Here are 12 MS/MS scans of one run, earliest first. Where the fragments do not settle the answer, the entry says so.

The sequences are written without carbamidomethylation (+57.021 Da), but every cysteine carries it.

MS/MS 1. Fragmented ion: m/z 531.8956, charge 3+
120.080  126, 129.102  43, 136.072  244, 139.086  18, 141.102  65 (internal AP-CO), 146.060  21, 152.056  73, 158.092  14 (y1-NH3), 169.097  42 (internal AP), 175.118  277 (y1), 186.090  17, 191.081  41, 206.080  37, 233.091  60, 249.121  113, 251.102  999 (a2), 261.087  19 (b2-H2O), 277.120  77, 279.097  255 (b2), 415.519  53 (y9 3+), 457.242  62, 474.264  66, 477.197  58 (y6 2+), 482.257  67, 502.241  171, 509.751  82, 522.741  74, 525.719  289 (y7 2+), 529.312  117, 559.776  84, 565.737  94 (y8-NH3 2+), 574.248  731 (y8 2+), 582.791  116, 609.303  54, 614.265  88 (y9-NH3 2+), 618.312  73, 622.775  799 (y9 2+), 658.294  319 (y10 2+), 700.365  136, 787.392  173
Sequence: DYAPPPRDY[+79.9663]TYR 85%; alternatively DYAPPPRDYTY[+79.9663]R 10%
Precursor error: -0.7 ppm
Precursor neutral mass: 1592.665 Da
Order not shown by the fragments: D1-Y2, R7-Y11

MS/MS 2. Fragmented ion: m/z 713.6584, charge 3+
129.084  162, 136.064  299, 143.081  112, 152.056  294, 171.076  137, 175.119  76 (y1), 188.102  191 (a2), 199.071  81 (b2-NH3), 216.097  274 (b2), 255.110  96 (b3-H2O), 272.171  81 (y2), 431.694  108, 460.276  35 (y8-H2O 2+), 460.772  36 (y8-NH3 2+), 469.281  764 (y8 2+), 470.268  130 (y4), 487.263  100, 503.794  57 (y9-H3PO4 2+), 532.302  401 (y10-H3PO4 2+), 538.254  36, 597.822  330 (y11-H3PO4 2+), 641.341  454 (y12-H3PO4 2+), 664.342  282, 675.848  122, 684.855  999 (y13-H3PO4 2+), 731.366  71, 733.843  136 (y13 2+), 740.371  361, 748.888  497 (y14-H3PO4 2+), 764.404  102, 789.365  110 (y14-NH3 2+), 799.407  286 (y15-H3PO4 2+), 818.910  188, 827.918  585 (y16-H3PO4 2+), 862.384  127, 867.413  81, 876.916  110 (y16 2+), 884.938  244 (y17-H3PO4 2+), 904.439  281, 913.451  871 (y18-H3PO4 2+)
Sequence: NTGNGTQSSMGS[+79.9663]PLTRPTPR 98%
Precursor error: -2.0 ppm
Precursor neutral mass: 2137.953 Da
Order not shown by the fragments: N1-T2, G3-N4, G5-Q7, S8-S12, P13-R16, P17-T18

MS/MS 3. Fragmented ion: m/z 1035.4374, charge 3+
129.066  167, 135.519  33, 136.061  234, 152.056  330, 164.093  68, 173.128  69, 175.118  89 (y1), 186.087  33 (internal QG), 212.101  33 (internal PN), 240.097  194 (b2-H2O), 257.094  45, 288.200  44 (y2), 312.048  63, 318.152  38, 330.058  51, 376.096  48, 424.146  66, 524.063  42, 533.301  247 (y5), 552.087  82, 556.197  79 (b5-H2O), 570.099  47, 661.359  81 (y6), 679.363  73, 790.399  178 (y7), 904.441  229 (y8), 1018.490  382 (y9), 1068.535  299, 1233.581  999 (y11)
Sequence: EQDNSES[+79.9663]PNGRTS[+79.9663]PLVSQNNEQGSTLR 55%; alternatively EQDNS[+79.9663]ESPNGRTS[+79.9663]PLVSQNNEQGSTLR 10%; alternatively EQDNS[+79.9663]ES[+79.9663]PNGRTSPLVSQNNEQGSTLR 5%; alternatively EQDNSESPNGRT[+79.9663]S[+79.9663]PLVSQNNEQGSTLR 5%
Precursor neutral mass: 3103.290 Da

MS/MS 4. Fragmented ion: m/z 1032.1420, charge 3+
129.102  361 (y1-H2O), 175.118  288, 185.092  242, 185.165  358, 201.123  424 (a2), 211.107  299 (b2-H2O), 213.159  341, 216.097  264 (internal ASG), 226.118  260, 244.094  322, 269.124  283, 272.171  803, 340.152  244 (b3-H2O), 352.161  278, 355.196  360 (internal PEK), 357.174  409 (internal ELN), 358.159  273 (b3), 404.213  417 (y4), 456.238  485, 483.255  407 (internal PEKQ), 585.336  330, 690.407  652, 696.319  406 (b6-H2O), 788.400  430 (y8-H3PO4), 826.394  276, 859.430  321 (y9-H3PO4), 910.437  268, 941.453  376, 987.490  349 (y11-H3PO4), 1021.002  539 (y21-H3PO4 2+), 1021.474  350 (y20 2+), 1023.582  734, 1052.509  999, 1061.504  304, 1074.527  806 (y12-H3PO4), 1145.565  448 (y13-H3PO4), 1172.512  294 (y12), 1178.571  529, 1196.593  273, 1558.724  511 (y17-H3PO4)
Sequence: EVELNELEPEKQPMNAASGAAMS[+79.9663]LAGAEK 90%
Precursor error: +0.2 ppm
Precursor neutral mass: 3093.404 Da
Order not shown by the fragments: E1-E3, L4-P9, E10-A17, S18-A25, G26-K29

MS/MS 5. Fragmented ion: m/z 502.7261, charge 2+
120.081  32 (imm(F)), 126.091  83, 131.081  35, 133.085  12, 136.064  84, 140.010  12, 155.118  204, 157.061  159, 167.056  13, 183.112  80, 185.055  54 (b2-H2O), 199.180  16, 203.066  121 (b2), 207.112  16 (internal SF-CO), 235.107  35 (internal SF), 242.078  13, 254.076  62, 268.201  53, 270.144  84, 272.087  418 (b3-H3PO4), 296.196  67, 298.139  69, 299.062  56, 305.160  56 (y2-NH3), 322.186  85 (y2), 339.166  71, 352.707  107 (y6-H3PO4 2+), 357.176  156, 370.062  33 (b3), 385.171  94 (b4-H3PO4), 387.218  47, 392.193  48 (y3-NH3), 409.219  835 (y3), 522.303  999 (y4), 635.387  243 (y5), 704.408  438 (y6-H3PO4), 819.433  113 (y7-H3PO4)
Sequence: SDS[+79.9663]LLSFR 99%
Precursor error: +0.1 ppm
Precursor neutral mass: 1003.438 Da
Order not shown by the fragments: S1-D2, F7-R8

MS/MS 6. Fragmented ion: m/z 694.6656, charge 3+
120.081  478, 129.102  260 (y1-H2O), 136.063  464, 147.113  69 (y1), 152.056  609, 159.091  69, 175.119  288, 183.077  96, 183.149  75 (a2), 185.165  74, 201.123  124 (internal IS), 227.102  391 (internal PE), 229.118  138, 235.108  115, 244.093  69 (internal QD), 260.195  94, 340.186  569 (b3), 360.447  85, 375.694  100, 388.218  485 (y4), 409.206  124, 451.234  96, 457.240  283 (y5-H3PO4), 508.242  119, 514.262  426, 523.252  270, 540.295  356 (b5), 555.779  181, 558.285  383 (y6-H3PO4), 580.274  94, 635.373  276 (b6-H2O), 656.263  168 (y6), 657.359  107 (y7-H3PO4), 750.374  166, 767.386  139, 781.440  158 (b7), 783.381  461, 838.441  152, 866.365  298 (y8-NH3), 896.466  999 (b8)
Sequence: IPEISIQDMTAQVTS[+79.9663]PSGK 95%
Precursor error: -0.1 ppm
Precursor neutral mass: 2080.975 Da
Order not shown by the fragments: I1-E3, I4-S5, I6-Q7, M9-V13, T14-S15, P16-G18

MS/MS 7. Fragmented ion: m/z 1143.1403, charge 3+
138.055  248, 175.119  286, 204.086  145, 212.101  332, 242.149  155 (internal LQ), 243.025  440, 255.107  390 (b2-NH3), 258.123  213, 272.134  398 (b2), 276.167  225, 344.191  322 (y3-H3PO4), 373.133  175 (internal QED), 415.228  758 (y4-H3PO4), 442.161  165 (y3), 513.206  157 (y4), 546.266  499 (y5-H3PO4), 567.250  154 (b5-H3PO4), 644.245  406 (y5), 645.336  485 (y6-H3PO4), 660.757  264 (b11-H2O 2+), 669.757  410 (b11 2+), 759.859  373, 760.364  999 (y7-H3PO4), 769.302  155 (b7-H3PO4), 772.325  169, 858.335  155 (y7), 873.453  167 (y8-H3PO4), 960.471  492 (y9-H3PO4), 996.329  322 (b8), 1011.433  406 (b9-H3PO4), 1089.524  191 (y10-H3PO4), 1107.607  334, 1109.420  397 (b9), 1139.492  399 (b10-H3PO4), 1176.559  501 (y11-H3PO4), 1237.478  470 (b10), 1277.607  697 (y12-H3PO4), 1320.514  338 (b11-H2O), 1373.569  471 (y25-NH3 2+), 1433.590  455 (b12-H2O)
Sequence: DRPS[+79.9663]ESDELQTIQEDSAATSESLDVMAS[+79.9663]QK 70%; alternatively DRPSES[+79.9663]DELQTIQEDSAATSESLDVMAS[+79.9663]QK 25%
Precursor neutral mass: 3426.399 Da

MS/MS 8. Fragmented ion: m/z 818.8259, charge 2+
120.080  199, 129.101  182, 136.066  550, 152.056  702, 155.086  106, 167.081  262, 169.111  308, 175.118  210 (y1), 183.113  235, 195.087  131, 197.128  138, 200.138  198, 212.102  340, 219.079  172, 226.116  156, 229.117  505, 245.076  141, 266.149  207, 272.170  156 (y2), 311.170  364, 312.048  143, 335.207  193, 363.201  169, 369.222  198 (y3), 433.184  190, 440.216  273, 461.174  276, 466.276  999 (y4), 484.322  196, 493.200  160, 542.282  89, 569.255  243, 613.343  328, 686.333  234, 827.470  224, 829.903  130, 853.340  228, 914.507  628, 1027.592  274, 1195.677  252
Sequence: RS[+79.9663]HGTS[+79.9663]PGACPPPR 50%; alternatively RSHGT[+79.9663]S[+79.9663]PGACPPPR 25%; alternatively RS[+79.9663]HGT[+79.9663]SPGACPPPR 15%
Precursor neutral mass: 1635.637 Da

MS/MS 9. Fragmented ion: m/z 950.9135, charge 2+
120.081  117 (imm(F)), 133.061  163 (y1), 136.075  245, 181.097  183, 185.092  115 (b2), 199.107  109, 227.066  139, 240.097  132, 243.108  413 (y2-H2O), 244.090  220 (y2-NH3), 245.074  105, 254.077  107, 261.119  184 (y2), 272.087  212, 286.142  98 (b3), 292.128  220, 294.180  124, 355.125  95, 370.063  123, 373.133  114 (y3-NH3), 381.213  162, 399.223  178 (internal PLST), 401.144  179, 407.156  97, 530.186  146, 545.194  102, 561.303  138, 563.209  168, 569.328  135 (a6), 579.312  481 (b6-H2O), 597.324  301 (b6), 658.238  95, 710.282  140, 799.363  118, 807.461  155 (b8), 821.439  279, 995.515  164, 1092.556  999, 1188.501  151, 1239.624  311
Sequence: SPTPTLPLSTSS[+79.9663]FDEQN 30%; alternatively SPTPTLPLS[+79.9663]TSSFDEQN 25%; alternatively SPTPTLPLSTS[+79.9663]SFDEQN 20%; alternatively SPTPTLPLST[+79.9663]SSFDEQN 15%
Precursor neutral mass: 1899.812 Da

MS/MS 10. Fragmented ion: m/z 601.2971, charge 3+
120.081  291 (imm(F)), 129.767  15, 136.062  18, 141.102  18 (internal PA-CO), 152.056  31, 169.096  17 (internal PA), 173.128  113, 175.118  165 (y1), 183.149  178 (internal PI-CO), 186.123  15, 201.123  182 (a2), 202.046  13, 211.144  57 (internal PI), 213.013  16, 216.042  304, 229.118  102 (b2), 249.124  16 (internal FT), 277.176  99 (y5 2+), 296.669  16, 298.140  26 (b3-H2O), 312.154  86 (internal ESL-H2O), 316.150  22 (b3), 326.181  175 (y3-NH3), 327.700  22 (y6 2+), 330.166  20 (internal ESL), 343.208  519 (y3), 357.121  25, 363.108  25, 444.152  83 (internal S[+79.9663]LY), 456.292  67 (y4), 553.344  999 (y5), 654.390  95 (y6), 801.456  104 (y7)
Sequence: VESLES[+79.9663]LYFTPIPAR 65%; alternatively VESLESLY[+79.9663]FTPIPAR 30%
Precursor neutral mass: 1800.869 Da

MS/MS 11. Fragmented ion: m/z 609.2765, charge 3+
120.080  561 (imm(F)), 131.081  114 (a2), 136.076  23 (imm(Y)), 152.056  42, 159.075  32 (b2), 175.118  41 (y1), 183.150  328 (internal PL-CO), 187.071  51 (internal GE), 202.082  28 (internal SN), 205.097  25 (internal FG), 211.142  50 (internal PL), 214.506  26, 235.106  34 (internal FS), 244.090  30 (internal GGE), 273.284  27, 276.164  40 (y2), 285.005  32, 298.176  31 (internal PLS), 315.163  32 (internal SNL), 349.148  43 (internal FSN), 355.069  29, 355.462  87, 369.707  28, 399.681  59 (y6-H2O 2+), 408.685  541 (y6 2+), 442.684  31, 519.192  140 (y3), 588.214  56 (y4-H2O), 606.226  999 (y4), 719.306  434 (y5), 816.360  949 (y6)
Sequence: SAFSNLFGGEPLSY[+79.9663]TR 90%
Precursor error: -0.4 ppm
Precursor neutral mass: 1824.808 Da
Order not shown by the fragments: S1-A2, F3-E10

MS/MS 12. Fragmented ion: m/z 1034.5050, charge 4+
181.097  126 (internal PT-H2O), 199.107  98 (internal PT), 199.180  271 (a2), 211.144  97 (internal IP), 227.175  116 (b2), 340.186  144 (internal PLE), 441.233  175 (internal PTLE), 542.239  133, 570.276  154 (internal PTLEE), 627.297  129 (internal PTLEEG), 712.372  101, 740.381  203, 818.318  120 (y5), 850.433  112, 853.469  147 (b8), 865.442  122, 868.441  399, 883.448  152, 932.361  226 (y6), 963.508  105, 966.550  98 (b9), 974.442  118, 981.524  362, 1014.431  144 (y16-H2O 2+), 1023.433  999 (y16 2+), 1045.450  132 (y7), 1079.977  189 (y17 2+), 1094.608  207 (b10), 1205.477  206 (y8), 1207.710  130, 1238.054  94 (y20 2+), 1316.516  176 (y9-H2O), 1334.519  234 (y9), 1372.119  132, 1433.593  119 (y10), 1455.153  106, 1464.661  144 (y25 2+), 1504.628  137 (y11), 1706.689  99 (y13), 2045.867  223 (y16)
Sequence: IIPTLEEGLQLPSPTATSQLPLESDAVECLNYQHY[+79.9663]K 60%; alternatively IIPTLEEGLQLPSPTATSQLPLESDAVECLNY[+79.9663]QHYK 30%
Precursor neutral mass: 4133.991 Da

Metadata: Source organism: Homo sapiens. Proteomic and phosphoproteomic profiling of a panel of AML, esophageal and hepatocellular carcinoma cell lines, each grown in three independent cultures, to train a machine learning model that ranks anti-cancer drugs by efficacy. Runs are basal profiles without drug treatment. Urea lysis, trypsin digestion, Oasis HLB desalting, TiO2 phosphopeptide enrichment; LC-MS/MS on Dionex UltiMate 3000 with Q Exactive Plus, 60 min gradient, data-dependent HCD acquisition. Recorded for this sample: material: cancer cell line. Enzymatic digestion was performed using trypsin. Instrument for these spectra: Q Exactive Plus.